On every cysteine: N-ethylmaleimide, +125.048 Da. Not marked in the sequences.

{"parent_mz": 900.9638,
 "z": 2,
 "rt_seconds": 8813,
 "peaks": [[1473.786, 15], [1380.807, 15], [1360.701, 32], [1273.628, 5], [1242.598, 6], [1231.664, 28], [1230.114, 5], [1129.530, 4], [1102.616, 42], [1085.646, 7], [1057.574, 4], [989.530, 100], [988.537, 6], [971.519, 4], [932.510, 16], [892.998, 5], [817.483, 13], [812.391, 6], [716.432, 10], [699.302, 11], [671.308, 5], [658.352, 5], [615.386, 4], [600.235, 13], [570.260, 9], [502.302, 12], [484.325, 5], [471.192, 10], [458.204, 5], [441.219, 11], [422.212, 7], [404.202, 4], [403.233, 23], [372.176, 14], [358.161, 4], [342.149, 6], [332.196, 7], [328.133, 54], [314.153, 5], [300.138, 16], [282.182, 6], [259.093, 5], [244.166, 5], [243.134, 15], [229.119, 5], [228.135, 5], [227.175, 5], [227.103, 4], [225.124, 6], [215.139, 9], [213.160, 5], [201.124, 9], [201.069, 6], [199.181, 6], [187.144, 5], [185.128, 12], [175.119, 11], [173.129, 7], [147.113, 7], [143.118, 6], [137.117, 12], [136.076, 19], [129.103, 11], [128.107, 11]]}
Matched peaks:
185.128  y1 +R[Label:13C(6)15N(4)]
332.196  y2 +F
403.233  y3 +A
502.302  y4 +V
615.386  y5 +I
716.432  y6 +T
817.483  y7 +T
932.510  y8 +D
989.530  y9 +G
1102.616  y10 +L
1231.664  y11 +E
1360.701  y12 +E
1473.786  y13 +I
328.133  b2 +VC
441.219  b3 +I
570.260  b4 +E
699.302  b5 +E
812.391  b6 +L
971.519  y9-H2O
300.138  a2
671.308  a5
187.144  internal TI-CO
213.160  internal IV
215.139  internal TI
225.124  internal IE-H2O
243.134  internal IE
259.093  internal EE
314.153  internal CI-CO
342.149  internal CI
372.176  internal IEE
471.192  internal CIE
600.235  internal CIEE
Possible peptides:
1. VCIEELGDTTIVAFR[Label:13C(6)15N(4)] (near certain, 99%)
Formula: C73[13C]6H127N15[15N]4O26S
Matched intensity: 70%
Backbone bonds with an ion: 13 of 14
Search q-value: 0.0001
From protein: T-complex protein 1 subunit theta (CCT8, Q7K3J0)
Position in protein: 350-364

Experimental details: Sample source (organism): Drosophila melanogaster. Experimental condition: strain: S2R+; material: cells; silac mix: Hakai knockdown (heavy) vs lacZ control knockdown (light), forward. Peptides were produced with trypsin as the protease. Run on Q Exactive Plus, fragmented with HCD.